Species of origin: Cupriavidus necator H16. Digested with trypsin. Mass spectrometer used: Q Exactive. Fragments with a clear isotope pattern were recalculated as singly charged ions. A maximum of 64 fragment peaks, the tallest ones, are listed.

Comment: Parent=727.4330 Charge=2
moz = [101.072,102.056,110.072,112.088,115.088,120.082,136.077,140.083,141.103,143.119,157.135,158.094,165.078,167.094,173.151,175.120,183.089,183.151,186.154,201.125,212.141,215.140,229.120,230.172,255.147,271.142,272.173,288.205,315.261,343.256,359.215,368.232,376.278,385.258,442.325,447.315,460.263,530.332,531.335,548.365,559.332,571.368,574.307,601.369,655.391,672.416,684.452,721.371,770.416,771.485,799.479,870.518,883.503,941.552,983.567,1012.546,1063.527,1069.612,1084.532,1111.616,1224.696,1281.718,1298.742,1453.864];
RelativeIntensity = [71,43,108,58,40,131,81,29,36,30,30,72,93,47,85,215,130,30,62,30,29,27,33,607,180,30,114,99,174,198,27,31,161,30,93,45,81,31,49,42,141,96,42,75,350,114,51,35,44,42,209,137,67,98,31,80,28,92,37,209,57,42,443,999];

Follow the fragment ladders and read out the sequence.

A precursor at m/z 727.4330 with charge 2+ means a neutral mass of 1452.851 Da.

y ladder as read from the C-terminus, with water plus a proton (19.018) as the base:
y1 175.120: +156.102 = R
y2 272.173: +97.053 = P
y3 385.258: +113.085 = L/I
y? 655.391: +270.133 = possibly N + R (order not shown)
y? 770.416: +115.025 = D
y? 883.503: +113.087 = L/I
y? 1012.546: +129.043 = E
y? 1111.616: +99.070 = V
Intact peptide (MH+) less the final y ion: 342.24 = L/I with the terminal +229.16

The b ladder begins at 1.007 (a proton) and is read from the N-terminus:
b1 343.256: +342.249 = L/I with the terminal +229.16
b2 442.325: +99.069 = V
b3 571.368: +129.043 = E
b4 684.452: +113.084 = L/I
b5 799.479: +115.027 = D
b6 870.518: +71.039 = A
b7 941.552: +71.034 = A
b8 1069.612: +128.060 = Q
Taking water and the last b ion from MH+ leaves 366.24 = residues left unassigned

Peptide: (tmt)-IVELDAAQLPR | calculated mass: 1452.850 Da. Caveat: nothing in these steps tells L from I.

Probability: 99%
Ion assignments: 101.072 [Q immonium], 102.056 [E immonium], 112.088 [R-NH3 immonium], 158.094 [y1-NH3], 175.120 [y1], 230.172 [cleaved tag], 255.147 [y2-NH3], 271.142 [internal AAQ], 272.173 [y2], 315.261 [a1], 343.256 [b1], 368.232 [y3-NH3], 385.258 [y3], 442.325 [b2], 571.368 [b3], 655.391 [y6], 684.452 [b4], 770.416 [y7], 771.485 [a5], 799.479 [b5], 870.518 [b6], 883.503 [y8], 941.552 [b7], 1012.546 [y9], 1069.612 [b8], 1111.616 [y10], 1453.864 [prec]